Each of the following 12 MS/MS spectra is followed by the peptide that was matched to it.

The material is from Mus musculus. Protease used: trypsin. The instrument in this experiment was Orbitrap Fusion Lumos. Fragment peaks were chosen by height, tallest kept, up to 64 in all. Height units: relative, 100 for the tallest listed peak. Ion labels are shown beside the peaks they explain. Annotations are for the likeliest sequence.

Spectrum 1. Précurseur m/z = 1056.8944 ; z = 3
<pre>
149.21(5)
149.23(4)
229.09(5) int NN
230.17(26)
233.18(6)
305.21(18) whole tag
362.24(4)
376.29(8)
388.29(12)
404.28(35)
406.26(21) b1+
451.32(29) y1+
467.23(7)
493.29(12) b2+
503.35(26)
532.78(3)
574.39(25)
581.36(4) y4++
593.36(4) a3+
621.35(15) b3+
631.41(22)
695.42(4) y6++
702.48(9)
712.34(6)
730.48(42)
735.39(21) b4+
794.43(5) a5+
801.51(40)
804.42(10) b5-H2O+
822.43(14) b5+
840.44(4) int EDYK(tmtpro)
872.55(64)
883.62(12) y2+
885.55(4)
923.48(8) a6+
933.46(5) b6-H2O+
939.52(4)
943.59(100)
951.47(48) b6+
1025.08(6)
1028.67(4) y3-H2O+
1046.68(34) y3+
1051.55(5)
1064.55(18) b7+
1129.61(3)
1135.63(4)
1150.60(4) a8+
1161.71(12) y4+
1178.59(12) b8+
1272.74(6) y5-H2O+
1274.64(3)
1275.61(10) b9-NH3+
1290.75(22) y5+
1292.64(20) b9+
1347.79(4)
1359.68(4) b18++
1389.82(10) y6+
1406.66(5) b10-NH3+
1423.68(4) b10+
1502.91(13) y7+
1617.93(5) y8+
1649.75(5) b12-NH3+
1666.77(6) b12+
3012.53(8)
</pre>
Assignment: (tmtpro)-TSQNSELNNMQDLVEDYK(tmtpro)K(tmtpro), probability 0.99
Theoretical neutral mass: 3167.6590 Da; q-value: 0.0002; Protein: Keratin, type II cytoskeletal 2 epidermal (KRT2, P35908); Taxon: Homo sapiens

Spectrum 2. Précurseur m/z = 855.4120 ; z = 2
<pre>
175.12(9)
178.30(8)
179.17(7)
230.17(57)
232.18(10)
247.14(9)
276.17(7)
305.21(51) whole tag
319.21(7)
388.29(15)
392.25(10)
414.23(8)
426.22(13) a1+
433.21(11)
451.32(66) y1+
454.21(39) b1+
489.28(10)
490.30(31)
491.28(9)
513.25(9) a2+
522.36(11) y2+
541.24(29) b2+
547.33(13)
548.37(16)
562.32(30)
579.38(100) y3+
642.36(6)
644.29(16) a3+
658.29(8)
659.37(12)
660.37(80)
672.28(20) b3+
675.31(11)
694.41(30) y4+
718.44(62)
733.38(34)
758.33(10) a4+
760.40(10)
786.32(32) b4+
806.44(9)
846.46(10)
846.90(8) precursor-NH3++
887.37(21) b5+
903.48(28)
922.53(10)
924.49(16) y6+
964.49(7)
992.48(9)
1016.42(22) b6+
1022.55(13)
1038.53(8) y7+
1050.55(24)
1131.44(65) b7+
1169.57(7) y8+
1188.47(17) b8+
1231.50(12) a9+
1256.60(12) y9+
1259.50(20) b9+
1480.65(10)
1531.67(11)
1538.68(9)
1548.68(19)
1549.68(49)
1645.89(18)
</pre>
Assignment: [+304.2071]-C[+45.9877]SMNTEDGAK[+304.2071], probability 0.90
Protein: (E3-independent) E2 ubiquitin-conjugating enzyme UBE2O (Ube2o, Q6ZPJ3); Taxon: Mus musculus

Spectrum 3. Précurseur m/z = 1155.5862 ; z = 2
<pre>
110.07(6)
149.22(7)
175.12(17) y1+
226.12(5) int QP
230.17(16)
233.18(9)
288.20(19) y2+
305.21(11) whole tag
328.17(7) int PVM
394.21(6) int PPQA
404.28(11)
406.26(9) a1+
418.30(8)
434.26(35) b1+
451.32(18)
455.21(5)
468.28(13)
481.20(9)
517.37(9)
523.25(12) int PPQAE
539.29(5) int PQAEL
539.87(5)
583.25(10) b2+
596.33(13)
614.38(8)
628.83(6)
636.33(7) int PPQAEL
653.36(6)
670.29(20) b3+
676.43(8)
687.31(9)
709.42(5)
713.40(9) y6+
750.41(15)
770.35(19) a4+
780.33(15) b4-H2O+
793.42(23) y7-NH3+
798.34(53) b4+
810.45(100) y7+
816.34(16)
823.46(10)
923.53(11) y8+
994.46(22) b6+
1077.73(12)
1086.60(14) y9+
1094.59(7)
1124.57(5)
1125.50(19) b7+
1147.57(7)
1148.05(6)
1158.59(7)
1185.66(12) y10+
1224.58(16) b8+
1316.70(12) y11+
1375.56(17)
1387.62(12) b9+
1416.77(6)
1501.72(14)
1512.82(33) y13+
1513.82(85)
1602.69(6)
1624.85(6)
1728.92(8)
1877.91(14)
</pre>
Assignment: [+304.2071]-EC[+45.9877]SQPVMVYIPPQAELR, probability 0.90
Protein: Acetyl-CoA carboxylase 1 (Acaca, Q5SWU9); Taxon: Mus musculus

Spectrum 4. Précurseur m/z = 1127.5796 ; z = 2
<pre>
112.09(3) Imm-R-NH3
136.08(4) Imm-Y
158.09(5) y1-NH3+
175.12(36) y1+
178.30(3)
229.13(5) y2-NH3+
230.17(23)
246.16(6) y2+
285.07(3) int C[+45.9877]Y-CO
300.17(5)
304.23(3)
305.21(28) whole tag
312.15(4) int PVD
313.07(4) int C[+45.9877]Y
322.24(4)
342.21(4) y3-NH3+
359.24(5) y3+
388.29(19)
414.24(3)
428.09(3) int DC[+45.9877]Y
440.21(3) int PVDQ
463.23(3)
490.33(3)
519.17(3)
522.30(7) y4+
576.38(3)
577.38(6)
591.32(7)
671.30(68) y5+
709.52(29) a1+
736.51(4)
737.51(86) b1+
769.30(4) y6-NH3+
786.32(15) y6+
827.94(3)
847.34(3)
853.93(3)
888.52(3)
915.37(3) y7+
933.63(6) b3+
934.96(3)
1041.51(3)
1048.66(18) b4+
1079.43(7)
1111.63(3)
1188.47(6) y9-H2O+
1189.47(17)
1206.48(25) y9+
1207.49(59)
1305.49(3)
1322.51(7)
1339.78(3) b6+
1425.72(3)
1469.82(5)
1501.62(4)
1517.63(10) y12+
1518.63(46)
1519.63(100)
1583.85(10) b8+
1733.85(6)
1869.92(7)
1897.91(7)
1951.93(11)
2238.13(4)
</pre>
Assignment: [+304.2071]-K[+304.2071]PVDQYEDC[+45.9877]YLAR, probability 0.90
Protein: Serotransferrin (Tf, Q921I1); Taxon: Mus musculus

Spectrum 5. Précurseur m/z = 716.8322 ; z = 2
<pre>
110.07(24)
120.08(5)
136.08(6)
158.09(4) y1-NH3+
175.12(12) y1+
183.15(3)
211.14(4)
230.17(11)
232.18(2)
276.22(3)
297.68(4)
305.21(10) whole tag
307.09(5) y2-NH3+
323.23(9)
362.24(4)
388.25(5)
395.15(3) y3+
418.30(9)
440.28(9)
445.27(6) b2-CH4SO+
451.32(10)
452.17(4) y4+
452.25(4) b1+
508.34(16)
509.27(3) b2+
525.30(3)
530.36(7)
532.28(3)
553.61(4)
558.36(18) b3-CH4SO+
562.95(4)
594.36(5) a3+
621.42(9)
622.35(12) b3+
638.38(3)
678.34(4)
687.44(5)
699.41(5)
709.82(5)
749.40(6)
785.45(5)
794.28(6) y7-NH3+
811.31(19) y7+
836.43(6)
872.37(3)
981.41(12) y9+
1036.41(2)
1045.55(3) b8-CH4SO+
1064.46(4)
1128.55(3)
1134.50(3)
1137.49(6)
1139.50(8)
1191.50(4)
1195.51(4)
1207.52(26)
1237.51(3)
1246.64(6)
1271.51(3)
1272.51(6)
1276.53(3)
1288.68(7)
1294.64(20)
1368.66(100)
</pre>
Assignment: [+304.2071]-M[+15.9949]GIPIC[+45.9877]GAC[+45.9877]R, probability 0.90
Protein: LIM and senescent cell antigen-like-containing domain protein 2 (Lims2, Q91XD2); Taxon: Mus musculus

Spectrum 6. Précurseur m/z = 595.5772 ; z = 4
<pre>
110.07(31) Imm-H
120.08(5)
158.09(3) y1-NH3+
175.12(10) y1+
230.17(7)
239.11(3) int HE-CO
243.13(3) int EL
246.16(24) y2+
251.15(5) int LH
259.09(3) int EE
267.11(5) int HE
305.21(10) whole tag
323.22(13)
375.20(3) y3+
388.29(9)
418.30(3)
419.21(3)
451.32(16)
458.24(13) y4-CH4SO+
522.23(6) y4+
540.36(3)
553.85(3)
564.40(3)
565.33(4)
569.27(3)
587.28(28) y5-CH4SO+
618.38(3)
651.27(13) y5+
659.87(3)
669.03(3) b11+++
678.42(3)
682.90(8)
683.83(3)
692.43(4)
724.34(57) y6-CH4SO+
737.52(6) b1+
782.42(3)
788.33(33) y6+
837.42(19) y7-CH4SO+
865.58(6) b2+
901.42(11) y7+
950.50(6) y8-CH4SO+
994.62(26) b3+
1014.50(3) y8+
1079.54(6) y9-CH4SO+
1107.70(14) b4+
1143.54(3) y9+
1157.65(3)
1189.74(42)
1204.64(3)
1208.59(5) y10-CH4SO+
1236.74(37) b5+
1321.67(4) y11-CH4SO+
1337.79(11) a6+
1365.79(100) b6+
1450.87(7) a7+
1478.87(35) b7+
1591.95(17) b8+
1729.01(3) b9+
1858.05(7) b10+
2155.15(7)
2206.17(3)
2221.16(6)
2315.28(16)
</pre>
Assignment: (tmtpro)-K(tmtpro)QELEEILHEM(ox)EAR, probability 0.99
Theoretical neutral mass: 2378.2761 Da; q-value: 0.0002; Protein: Myosin-11 (Myh11, O08638); Taxon: Mus musculus

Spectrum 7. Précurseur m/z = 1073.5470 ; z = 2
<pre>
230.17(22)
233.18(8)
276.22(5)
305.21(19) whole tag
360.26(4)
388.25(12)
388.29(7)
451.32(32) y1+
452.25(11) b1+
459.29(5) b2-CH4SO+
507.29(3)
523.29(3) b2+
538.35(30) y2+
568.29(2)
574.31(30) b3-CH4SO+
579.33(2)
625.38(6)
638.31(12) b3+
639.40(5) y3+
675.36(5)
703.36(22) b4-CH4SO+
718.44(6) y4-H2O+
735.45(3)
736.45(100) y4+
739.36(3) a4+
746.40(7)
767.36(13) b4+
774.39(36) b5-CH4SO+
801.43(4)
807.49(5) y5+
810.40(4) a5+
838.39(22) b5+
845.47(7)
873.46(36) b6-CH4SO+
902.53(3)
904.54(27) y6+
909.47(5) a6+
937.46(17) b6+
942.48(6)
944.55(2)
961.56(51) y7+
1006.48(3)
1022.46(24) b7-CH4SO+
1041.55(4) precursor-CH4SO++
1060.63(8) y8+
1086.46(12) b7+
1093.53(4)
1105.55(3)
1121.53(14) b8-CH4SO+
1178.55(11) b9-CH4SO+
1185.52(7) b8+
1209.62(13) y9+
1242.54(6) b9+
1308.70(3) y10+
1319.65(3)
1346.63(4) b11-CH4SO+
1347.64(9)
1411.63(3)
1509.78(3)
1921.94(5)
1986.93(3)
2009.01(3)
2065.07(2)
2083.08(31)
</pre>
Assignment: [+304.2071]-M[+15.9949]ADEAVC[+45.9877]VGPAPTSK[+304.2071], probability 0.90
Protein: Propionyl-CoA carboxylase alpha chain, mitochondrial (Pcca, Q91ZA3); Taxon: Mus musculus

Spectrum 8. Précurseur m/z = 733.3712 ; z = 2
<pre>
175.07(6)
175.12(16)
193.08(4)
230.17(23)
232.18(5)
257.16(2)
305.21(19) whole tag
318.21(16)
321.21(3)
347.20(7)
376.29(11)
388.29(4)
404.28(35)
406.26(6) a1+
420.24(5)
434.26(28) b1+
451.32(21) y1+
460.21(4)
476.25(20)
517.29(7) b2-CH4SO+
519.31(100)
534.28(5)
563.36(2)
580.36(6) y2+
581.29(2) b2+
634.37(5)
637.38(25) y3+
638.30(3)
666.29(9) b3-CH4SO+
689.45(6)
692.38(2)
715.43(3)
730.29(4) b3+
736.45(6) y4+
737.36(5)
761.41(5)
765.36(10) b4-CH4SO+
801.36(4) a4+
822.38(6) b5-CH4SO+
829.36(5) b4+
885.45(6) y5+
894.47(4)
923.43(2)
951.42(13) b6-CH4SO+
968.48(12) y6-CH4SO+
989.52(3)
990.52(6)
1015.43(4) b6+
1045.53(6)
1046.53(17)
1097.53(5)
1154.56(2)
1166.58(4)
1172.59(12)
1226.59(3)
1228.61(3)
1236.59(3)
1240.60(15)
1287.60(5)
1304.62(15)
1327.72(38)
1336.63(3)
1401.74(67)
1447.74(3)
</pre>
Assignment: [+304.2071]-EM[+15.9949]C[+45.9877]VGEK[+304.2071], probability 0.90
Protein: Peptidyl-prolyl cis-trans isomerase FKBP9 (Fkbp9, Q9Z247); Taxon: Mus musculus

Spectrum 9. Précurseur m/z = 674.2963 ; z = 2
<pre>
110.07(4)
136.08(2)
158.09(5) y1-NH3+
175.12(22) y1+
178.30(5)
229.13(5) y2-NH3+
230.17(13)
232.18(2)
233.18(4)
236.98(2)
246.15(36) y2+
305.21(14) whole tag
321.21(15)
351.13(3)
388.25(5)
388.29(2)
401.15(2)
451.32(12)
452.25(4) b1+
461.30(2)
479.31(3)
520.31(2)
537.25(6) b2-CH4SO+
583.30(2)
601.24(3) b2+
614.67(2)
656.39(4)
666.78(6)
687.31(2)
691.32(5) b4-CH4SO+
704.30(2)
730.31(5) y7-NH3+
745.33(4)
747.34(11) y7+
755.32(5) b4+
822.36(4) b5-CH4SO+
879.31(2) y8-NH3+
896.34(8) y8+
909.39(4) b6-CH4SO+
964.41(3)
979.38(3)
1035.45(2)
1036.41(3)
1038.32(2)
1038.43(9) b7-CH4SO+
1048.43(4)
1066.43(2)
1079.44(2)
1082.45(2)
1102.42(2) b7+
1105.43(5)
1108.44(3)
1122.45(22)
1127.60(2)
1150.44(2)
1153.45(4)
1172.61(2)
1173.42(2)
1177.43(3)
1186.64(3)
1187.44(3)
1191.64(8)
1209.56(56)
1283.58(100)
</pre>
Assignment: [+304.2071]-M[+15.9949]C[+45.9877]PGMSEAR, probability 0.90
Protein: Mas-related G-protein coupled receptor member F (Mrgprf, Q8VCJ6); Taxon: Mus musculus

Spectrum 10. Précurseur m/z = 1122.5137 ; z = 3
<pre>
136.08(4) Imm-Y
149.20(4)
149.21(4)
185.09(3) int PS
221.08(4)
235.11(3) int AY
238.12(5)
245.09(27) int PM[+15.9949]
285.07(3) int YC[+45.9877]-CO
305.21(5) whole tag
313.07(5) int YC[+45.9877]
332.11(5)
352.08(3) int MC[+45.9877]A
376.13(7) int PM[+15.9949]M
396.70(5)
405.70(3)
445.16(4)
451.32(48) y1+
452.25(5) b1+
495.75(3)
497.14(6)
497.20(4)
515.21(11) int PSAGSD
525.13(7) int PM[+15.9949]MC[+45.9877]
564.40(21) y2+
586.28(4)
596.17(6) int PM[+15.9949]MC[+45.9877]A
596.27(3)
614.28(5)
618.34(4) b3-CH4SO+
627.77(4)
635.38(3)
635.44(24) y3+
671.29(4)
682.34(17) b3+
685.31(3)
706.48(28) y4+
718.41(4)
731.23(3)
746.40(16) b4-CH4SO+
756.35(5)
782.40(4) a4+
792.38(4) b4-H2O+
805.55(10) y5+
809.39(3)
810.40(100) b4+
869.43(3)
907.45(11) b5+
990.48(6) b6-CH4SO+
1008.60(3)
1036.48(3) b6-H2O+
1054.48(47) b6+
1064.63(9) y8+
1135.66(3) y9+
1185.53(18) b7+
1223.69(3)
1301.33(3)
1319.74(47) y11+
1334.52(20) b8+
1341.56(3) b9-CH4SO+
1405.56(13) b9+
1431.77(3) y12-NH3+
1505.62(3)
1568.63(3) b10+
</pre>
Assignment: [+304.2071]-M[+15.9949]TEQPM[+15.9949]MC[+45.9877]AYC[+45.9877]VTEPSAGSDVAAIK[+304.2071], probability 0.85
Protein: Medium-chain specific acyl-CoA dehydrogenase, mitochondrial (Acadm, P45952); Taxon: Mus musculus

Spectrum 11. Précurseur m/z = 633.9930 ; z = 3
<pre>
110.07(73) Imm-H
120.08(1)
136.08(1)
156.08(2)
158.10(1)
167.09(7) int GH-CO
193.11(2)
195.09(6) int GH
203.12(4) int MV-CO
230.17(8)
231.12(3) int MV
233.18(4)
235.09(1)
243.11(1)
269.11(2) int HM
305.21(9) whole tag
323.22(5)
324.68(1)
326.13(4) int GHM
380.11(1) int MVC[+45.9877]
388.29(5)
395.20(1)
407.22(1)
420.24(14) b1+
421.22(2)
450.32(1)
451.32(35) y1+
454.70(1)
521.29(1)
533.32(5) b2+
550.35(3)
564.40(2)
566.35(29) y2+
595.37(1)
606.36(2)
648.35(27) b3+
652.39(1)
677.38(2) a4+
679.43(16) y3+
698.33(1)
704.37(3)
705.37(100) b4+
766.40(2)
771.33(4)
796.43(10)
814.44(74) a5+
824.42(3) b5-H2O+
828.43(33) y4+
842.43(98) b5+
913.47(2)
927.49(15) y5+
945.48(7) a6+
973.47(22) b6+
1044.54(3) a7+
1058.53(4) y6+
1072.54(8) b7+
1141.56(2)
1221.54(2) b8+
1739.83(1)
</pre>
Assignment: [+304.2071]-DIDGHMVC[+45.9877]LDK[+304.2071], probability 0.90
Protein: Phospholipid hydroperoxide glutathione peroxidase GPX4 (Gpx4, O70325); Taxon: Mus musculus

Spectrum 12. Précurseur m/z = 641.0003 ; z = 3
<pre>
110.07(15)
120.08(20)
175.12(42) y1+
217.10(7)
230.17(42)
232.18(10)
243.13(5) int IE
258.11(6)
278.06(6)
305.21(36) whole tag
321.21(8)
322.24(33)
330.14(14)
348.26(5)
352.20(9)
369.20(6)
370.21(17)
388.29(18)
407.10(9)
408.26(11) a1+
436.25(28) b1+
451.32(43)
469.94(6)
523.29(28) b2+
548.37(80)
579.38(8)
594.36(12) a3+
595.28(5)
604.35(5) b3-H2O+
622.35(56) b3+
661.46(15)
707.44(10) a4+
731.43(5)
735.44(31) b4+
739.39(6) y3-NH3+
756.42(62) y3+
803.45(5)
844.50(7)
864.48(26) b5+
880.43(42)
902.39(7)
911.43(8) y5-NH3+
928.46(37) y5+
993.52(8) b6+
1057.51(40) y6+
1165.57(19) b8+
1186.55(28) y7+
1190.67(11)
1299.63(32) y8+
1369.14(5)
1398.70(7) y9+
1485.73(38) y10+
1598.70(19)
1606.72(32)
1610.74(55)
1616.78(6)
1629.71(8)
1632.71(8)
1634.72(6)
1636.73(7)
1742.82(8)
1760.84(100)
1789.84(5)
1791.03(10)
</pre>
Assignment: [+304.2071]-MSVIEEGDC[+45.9877]K[+304.2071]R, probability 0.90
Protein: Glycogen phosphorylase, brain form (Pygb, Q8CI94); Taxon: Mus musculus